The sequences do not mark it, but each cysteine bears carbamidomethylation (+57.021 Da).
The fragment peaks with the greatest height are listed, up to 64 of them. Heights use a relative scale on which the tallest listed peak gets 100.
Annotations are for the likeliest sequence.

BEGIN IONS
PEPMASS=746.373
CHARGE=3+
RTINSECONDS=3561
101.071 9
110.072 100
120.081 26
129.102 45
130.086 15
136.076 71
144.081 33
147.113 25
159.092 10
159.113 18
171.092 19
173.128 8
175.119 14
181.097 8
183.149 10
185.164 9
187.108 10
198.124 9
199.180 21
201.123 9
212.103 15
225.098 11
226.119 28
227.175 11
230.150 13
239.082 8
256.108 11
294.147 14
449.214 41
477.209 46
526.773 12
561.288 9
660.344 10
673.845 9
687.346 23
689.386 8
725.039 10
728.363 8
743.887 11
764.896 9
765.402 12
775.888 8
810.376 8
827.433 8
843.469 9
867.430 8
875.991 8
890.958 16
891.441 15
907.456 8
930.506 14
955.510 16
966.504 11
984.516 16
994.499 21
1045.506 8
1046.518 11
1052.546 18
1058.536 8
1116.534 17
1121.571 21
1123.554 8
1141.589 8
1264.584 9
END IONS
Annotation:
110.07 imm H
136.08 imm Y
477.21 b4
129.10 y1-H2O
449.21 a4
226.12 internal-PQ
147.11 y1
687.35 b6
1121.57 b10
1052.55 y9-CH4SO
1116.53 y9
890.96 b16++
984.52 b9
130.09 y1-NH3
294.15 y2
230.15 y2-CH4SO
765.40 b14-NH3++
966.50 b9-H2O
743.89 y13-CH4SO++
660.34 internal-PTVHPQ
725.04 precursor-CH4SO+++
101.07 imm Q
201.12 internal-TV
198.12 internal-PQ-CO
764.90 b14-H2O++
561.29 b10++
673.85 b12++
867.43 b8-H2O
728.36 y6-CH4SO
173.13 internal-TV-CO
827.43 y7-CH4SO
775.89 y13++
Peptide call: (pyro)-QLDHPLPTVHPQVTYAYM(ox)K - 90%
Formula: C103H153N25O29S; Protein: Serine/threonine-protein kinase mTOR (MTOR, P42345); Order taken from the database: Q1-H4, P5-L6, P7-V9, P11-Q12, V13-A16

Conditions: The sample was taken from Homo sapiens. The sample: strain: VCaP; material: prostate cancer cell line. Protein digestion was performed with trypsin. Acquired on Q Exactive Plus with HCD.